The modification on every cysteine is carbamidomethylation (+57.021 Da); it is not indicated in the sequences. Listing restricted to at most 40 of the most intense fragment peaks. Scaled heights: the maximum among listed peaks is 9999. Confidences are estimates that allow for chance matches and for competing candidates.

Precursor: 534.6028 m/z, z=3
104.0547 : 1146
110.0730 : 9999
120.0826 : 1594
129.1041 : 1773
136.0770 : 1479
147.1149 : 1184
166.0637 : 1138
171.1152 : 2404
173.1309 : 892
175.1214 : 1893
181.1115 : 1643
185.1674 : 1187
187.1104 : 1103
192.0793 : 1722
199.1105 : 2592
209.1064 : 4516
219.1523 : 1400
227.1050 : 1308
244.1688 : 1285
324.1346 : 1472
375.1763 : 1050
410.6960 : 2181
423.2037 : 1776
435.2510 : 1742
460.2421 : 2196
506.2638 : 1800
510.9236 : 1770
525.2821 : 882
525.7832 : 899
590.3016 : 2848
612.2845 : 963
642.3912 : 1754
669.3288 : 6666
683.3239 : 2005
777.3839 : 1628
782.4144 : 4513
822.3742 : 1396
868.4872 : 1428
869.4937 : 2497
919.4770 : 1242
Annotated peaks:
y1 +R: 175.1214
y4 +TTE: 506.2638
y5 +Y: 669.3288
y6 +I: 782.4144
y7 +H: 919.4770
y7²⁺: 460.2421
y9²⁺ +PY: 590.3016
y12³⁺ +HDV: 510.9236
b2 +AH: 209.1064
b3 +D: 324.1346
b4 +V: 423.2037
b6 +PY: 683.3239
b7²⁺ +H: 410.6960
a2: 181.1115
imm. H: 110.0730
imm. Y: 136.0770
Sequence: AHDVPYHIYTTER 99%
Mods: none; Molecular formula: C72H104N20O22; Monoisotopic mass: 1600.7634 Da; Mass error: +14.4 ppm; Intensity explained: 58%; Cleavages seen: 9 of 12; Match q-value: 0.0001; Taxon: Brochothrix thermosphacta

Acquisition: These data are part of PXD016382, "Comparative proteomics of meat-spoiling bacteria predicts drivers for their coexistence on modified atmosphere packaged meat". Conditions of this sample: material: bacterial cells; medium: meat simulation medium; time: exponential growth phase. The peptides result from digestion with trypsin. MS instrument: Q Exactive HF-X | fragmentation: HCD.